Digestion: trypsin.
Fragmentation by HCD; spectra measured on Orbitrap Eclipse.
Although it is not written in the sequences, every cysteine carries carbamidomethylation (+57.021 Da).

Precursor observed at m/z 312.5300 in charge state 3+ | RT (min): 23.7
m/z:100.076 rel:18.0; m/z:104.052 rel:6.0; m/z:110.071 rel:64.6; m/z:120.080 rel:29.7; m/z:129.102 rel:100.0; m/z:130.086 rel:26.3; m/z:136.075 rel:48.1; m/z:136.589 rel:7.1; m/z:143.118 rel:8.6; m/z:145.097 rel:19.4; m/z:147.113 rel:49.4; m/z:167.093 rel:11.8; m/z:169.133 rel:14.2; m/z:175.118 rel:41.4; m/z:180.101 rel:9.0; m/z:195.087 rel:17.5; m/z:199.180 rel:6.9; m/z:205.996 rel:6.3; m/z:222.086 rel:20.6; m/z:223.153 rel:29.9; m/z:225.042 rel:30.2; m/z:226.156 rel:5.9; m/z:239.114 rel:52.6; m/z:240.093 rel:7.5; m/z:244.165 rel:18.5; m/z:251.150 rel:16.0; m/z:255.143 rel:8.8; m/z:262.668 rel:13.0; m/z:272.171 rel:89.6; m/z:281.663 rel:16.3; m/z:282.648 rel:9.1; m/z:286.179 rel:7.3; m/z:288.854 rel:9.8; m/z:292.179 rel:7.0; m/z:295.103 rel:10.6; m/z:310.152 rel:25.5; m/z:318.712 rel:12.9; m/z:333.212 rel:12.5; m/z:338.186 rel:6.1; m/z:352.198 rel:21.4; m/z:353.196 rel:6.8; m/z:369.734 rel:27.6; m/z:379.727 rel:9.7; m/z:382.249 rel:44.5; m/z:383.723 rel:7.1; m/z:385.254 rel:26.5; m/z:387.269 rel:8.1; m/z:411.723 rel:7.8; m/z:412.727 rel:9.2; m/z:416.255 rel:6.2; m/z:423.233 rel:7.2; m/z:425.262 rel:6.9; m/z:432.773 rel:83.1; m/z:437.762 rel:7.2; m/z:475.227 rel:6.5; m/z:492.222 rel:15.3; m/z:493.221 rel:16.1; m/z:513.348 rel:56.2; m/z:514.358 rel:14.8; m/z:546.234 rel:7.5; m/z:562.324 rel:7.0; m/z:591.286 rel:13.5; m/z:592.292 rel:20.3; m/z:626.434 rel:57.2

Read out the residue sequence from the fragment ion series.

The precursor has m/z 312.5300 and charge 3+, which gives a neutral mass of 934.568 Da.

y series, C-terminal residue first, counted from water plus a proton (19.018):
y1 175.118: +156.100 = R
y2 272.171: +97.053 = P
y3 385.254: +113.083 = L/I
y4 513.348: +128.094 = K
y5 626.434: +113.086 = L/I
Remaining mass between the last y ion and MH+: 309.14 = residues left unassigned

The b-ion series, read from the N-terminus, with a start of 1.007 (one proton):
b 310.152: +309.145 = residues left unassigned
b 423.233: +113.081 = L/I

Putting the steps together: [gap 309.145]LKLPR. This is not a full sequence. Each L may be isoleucine.

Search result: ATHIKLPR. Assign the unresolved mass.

309.145 = ATH (calculated 309.144)
The peptide's calculated mass is 934.571 Da.

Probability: 99%
What each peak is: 175.12 is y1 | 272.17 is y2 | 136.59 is y2(2+) | 385.25 is y3 | 513.35 is y4 | 626.43 is y5 | 382.25 is y6(2+) | 432.77 is y7(2+) | 310.15 is b3 | 423.23 is b4 | 255.14 is y2-17 | 145.10 is a2 | 352.20 is THI internal | 110.07 is immonium H